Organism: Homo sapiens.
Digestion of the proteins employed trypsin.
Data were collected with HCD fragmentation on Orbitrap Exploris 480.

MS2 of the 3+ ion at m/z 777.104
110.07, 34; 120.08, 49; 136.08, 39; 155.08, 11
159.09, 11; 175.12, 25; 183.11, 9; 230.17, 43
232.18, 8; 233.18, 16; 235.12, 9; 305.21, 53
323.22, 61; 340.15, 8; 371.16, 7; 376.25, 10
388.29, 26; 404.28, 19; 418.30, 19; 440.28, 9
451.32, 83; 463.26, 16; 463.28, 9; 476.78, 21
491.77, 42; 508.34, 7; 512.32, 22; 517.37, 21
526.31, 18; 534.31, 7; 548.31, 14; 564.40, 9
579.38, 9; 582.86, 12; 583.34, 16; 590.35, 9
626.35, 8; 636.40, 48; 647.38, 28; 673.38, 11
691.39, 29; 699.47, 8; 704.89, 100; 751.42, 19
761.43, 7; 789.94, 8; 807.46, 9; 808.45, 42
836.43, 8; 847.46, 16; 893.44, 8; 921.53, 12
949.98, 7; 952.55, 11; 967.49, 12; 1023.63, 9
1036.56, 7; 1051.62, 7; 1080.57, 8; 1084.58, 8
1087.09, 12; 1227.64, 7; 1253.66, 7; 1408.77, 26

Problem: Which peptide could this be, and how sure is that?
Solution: (+304.21)-RYTLNVLEDLGDGQK(+304.21) (prob. 99%)

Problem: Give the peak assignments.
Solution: y1 (451.32); y2 (579.38); y3 (636.40); y4 (751.42); y5 (808.45); y6 (921.53); y7 (1036.56); b5 (952.55); b5++ (476.78); b6 (1051.62); b6++ (526.31); b7++ (582.86); b8++ (647.38); b9 (1408.77); b9++ (704.89); b10++ (761.43); b11++ (789.94); b12++ (847.46); a6 (1023.63); Imm-Y (136.08); intact tag (305.21)

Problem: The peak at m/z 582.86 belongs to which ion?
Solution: m/z 582.86 = b7++; the first 7 residues (RYTLNVL), charge 2+.

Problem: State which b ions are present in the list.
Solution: b5, b6, b7, b8, b9, b10, b11 and b12.

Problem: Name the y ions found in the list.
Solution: y1, y2, y3, y4, y5, y6 and y7.